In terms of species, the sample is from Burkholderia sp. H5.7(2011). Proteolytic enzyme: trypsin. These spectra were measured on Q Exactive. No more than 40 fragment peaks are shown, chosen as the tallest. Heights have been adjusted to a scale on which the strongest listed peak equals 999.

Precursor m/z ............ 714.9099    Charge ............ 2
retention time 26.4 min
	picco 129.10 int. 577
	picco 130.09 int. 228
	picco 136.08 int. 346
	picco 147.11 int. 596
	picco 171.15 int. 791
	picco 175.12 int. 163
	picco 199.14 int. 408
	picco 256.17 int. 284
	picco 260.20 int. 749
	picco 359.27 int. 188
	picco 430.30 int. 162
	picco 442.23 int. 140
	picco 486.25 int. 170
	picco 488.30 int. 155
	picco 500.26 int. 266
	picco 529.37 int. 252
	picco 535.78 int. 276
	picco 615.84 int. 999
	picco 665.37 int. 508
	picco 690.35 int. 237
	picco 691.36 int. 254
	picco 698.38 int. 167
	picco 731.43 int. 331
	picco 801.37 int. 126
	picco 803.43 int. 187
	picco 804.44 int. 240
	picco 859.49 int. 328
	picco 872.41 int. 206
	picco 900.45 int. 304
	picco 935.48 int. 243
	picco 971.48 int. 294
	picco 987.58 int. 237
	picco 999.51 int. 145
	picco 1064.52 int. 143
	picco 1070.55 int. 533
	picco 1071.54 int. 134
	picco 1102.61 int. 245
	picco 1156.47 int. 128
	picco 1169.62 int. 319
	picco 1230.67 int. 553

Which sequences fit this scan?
{"VVGADKQSDVAVLK": "secure"}

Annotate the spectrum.
129.10 is y1-H2O, 130.09 is y1-NH3, 147.11 is y1, 171.15 is a2, 199.14 is b2, 256.17 is b3, 260.20 is y2, 359.27 is y3, 430.30 is y4, 442.23 is b5, 500.26 is b10++, 529.37 is y5, 535.78 is b11++, 615.84 is y12++, 665.37 is y13++, 698.38 is b7, 731.43 is y7, 859.49 is y8, 900.45 is b9, 987.58 is y9, 999.51 is b10, 1070.55 is b11, 1102.61 is y10, 1169.62 is b12, 1230.67 is y12

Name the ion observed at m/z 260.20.
Ion: y2. m/z: 260.20. Corresponds to the last 2 residues (LK), charge 1+.